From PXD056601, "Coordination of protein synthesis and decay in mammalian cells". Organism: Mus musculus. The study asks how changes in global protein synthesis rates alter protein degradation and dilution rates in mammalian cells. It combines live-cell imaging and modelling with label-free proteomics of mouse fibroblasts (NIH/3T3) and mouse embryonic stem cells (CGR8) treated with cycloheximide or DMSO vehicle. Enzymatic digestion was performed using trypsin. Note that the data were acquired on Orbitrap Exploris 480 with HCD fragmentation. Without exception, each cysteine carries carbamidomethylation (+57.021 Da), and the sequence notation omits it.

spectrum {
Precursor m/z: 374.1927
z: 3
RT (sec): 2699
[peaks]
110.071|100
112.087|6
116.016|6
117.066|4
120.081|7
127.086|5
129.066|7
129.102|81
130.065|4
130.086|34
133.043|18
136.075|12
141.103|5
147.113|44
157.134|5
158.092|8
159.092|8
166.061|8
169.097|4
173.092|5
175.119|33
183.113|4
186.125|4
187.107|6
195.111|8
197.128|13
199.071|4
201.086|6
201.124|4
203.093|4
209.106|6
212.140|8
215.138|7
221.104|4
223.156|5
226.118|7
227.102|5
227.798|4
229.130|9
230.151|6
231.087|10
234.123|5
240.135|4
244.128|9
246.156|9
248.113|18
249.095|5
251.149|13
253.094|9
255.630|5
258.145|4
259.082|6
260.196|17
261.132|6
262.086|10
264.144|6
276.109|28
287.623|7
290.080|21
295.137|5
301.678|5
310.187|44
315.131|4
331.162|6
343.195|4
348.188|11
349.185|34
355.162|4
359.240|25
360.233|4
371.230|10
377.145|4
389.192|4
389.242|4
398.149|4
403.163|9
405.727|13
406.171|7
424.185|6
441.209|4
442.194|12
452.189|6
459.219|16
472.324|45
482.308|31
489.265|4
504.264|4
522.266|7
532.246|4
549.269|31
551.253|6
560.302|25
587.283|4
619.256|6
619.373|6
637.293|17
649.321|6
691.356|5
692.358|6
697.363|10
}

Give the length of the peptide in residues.
It has 9 residues.

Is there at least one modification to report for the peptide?
No modification to report.

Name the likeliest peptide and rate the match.
KDSQICELK, confident, 99%

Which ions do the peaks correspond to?
129.102: y_1-H2O, 130.086: y_1-NH3, 133.043: imm C(cam), 147.113: y_1, 226.118: b_2-H2O, 227.102: b_2-NH3, 244.128: b_2, 260.196: y_2, 264.144: y_6+++, 331.162: b_3, 371.230: y_3-H2O, 389.242: y_3, 441.209: b_4-H2O, 442.194: b_4-NH3, 459.219: b_4, 532.246: y_4-NH3, 549.269: y_4